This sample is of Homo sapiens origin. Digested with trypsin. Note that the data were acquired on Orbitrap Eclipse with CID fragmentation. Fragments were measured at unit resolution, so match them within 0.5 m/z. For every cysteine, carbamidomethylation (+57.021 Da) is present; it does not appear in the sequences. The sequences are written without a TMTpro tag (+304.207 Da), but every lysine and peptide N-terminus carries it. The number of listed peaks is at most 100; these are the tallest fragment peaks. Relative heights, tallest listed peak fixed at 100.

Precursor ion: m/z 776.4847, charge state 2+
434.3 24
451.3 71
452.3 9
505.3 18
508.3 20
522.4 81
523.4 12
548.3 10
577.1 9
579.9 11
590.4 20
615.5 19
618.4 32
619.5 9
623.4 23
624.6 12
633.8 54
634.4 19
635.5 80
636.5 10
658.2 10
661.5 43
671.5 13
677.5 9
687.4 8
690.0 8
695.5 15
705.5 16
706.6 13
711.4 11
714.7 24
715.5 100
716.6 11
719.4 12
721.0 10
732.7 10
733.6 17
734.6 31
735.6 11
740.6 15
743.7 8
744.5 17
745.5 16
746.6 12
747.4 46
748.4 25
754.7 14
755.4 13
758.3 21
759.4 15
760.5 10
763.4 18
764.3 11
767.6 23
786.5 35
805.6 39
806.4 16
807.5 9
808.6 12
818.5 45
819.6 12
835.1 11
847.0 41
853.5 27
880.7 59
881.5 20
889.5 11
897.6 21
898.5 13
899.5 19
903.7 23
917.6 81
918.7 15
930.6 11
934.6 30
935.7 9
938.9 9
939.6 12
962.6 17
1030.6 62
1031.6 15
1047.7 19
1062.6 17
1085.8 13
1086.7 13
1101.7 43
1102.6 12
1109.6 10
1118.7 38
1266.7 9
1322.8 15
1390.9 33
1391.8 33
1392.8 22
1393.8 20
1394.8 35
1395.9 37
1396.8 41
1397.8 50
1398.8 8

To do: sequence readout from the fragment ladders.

Precursor at m/z 776.4847 and 2+, hence neutral mass 1550.955 Da.

y series (read from the C-terminus; start 19.018, water plus a proton):
y1 451.3: +432.3 = K(+304.21)
y2 522.4: +71.1 = A
y3 635.5: +113.1 = L/I
y4 734.6: +99.1 = V
y5 805.6: +71.0 = A
y6 934.6: +129.0 = E
y7 1047.7: +113.1 = L/I
y8 1118.7: +71.0 = A
Gap between the last y ion and the whole peptide (MH+): 433.3 = E with the terminal +304.21

Take a proton (1.007) as the start and read the b series from the N-terminus:
b1 434.3: +433.3 = E with the terminal +304.21
b2 505.3: +71.0 = A
b3 618.4: +113.1 = L/I
b4 747.4: +129.0 = E
b5 818.5: +71.1 = A
b6 917.6: +99.1 = V
b7 1030.6: +113.0 = L/I
b8 1101.7: +71.1 = A
Remainder from the last b ion to MH+ minus water: 432.3 = K(+304.21)

The matched sequence, EALEAVLAK, has a theoretical mass of 1550.953 Da. Note that the steps do not separate L from I.

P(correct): 99%
Interpreted peaks: 451.3 = y1, 522.4 = y2, 635.5 = y3, 734.6 = y4, 805.6 = y5, 934.6 = y6, 1047.7 = y7, 1118.7 = y8, 434.3 = b1, 505.3 = b2, 618.4 = b3, 747.4 = b4, 818.5 = b5, 917.6 = b6, 1030.6 = b7, 1101.7 = b8, 899.5 = b6-H2O, 590.4 = a3, 767.6 = prec-H2O 2+, 452.3 = y1 isotope, 523.4 = y2 isotope, 619.5 = b3 isotope, 636.5 = y3 isotope, 735.6 = y4 isotope, 748.4 = b4 isotope, 806.4 = y5 isotope, 819.6 = b5 isotope, 918.7 = b6 isotope, 935.7 = y6 isotope, 1031.6 = b7 isotope, 1102.6 = b8 isotope